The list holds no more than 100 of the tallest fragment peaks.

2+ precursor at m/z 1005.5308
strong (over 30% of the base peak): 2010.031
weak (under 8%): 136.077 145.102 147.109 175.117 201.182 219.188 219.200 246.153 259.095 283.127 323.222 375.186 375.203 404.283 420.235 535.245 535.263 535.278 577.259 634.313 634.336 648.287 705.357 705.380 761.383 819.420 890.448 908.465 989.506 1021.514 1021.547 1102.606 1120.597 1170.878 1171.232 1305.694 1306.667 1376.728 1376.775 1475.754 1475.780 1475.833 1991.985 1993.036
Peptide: (itraq8)-DDVANAVLFLASDEAR
Certainty: firm
Close rivals: none
Formula: C80[13C]7H140N23[15N]O30
Monoisotopic mass: 2009.0372 Da
Mass error: +4.9 ppm
Bond coverage: 14 of 15
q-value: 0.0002
Protein match: Protein TIC 20 (Ahy_B10g106298, A0A444XAE6)
Position in protein: 303-318
Organism: Arachis hypogaea
Measured neutral mass: 2009.047 Da
Residues the ladder does not order: S12-D13
Ion assignments:
- y(1), 175.117
- y(2), 246.153
- y(3), 375.203
- y(5), 577.259
- y(6), 648.287
- y(7), 761.383
- y(8), 908.465
- y(9), 1021.547
- y(10), 1120.597
- y(12), 1305.694
- y(13), 1376.728
- y(14), 1475.780
- b(1), 420.235
- b(2), 535.263
- b(3), 634.336
- b(4), 705.380
- b(5), 819.420
- b(6), 890.448
- b(7), 989.506
- b(8), 1102.606

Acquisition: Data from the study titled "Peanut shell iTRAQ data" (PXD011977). Material from Arachis hypogaea was analysed. Conditions of this sample: run type: fraction series; material: shell; extract: high-pH reversed-phase peptide fraction; itraq channels: mixed treatment conditions. Proteins were cut into peptides with trypsin. Instrument | TripleTOF 5600.